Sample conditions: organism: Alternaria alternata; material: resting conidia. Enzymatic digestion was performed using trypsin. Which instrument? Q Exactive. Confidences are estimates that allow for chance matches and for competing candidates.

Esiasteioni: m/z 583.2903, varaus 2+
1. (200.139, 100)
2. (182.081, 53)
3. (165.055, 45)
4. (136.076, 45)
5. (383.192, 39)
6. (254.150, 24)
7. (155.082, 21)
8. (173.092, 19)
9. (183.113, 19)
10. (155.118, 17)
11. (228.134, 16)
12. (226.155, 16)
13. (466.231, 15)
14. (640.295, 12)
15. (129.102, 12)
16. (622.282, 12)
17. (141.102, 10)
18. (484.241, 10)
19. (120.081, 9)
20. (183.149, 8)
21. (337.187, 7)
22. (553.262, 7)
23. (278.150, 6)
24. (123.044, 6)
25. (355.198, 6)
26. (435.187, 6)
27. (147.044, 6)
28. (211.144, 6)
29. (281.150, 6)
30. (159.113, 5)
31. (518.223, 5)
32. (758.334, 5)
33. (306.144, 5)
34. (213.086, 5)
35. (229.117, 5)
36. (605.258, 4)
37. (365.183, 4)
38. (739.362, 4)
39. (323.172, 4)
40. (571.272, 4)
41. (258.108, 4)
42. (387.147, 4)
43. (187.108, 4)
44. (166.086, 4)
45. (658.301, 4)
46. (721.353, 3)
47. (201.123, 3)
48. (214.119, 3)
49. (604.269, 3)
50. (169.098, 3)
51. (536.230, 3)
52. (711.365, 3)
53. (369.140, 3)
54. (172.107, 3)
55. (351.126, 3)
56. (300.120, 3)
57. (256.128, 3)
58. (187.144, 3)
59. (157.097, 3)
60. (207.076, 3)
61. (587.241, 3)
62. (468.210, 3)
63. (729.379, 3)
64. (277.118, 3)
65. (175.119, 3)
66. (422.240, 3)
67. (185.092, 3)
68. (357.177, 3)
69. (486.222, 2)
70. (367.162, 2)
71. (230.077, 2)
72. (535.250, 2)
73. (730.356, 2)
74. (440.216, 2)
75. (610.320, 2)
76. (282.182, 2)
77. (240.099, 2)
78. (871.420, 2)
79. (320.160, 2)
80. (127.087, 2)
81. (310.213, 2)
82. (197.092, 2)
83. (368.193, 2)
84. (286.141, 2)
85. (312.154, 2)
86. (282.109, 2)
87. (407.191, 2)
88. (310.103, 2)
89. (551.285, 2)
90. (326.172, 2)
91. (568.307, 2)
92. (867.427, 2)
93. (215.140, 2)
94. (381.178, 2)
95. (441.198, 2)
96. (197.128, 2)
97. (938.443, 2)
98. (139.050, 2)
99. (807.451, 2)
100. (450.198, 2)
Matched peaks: [(182.081, "y1 +Y"), (281.150, "y2 +V"), (938.443, "y9"), (228.134, "b2 +NI"), (610.320, "b6"), (711.365, "b7 +T"), (365.183, "b4-NH3"), (867.427, "b9-H2O"), (200.139, "a2"), (254.150, "internal PGV"), (286.141, "internal GVE"), (383.192, "internal PGVE"), (484.241, "internal PGVET"), (571.272, "internal PGVETS"), (136.076, "immonium Y")]
Match: NIPGVETSSVY, favoured, 65%; or something else, outside chance, 35%